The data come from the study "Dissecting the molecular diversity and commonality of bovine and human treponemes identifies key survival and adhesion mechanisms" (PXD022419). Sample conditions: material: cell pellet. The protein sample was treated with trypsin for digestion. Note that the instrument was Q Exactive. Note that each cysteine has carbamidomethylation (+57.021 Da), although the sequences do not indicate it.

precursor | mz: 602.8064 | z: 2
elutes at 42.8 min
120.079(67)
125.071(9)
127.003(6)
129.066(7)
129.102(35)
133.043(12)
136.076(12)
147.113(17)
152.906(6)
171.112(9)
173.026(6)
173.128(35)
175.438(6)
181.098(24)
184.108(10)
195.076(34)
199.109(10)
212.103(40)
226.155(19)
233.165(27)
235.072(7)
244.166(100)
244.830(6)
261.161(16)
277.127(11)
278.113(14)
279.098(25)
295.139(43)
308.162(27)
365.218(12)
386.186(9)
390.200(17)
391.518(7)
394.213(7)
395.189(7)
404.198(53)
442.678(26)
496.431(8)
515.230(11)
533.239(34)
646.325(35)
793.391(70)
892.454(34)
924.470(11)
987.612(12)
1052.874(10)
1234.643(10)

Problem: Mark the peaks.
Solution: 120.079 imm(F) | 129.102 y1-H2O | 133.043 imm(C(cam)) | 147.113 y1 | 171.112 PT-CO internal | 181.098 PT-H2O internal | 184.108 a2 | 195.076 b2-NH3 | 199.109 PT internal | 212.103 b2 | 226.155 y2-H2O | 233.165 FI-CO internal | 244.166 y2 | 261.161 FI internal | 295.139 b3-H2O | 386.186 y3-H2O | 390.200 FIE internal | 394.213 b4-H2O | 395.189 b4-NH3 | 404.198 y3 | 515.230 y4-H2O | 533.239 y4 | 646.325 y5 | 793.391 y6 | 892.454 y7

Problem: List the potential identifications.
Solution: NPTVFIECPK (confident)

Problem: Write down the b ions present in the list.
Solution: b2.

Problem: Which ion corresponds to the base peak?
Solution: m/z 244.166: y2, the last 2 residues (PK), charge 1+.